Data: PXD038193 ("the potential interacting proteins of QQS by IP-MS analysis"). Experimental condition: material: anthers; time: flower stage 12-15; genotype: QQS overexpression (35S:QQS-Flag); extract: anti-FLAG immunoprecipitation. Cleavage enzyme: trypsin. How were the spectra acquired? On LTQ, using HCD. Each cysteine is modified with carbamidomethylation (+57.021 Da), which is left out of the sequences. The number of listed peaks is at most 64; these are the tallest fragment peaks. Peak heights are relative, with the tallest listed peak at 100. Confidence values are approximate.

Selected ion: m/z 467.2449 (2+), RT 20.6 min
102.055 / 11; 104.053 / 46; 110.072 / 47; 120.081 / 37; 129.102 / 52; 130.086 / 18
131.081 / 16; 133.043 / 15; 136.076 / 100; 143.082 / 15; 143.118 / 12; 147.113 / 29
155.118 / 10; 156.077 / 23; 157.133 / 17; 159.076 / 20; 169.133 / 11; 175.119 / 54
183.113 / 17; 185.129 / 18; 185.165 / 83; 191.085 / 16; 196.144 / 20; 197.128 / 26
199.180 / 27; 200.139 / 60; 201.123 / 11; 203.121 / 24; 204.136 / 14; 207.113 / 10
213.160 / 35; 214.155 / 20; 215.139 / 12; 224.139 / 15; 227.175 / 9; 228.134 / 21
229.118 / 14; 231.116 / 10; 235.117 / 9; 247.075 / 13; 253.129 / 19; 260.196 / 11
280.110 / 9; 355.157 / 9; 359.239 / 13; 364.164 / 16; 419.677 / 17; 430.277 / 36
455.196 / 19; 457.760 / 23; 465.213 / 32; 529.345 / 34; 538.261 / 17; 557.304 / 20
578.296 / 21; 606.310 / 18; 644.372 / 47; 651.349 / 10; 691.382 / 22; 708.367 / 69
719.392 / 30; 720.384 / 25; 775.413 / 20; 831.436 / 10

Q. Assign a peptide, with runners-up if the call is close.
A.
#1 ASMDVAAIR, very high

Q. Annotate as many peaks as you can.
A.
imm(M)	104.053
a2	131.081
b2	159.076
y1	175.119
y3	359.239
y4	430.277
y5	529.345
y6	644.372
y7	775.413

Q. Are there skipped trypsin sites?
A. Missed cleavages: none.

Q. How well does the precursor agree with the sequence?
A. The theoretical value, m/z 467.2448, yields a relative error of +0.3 ppm.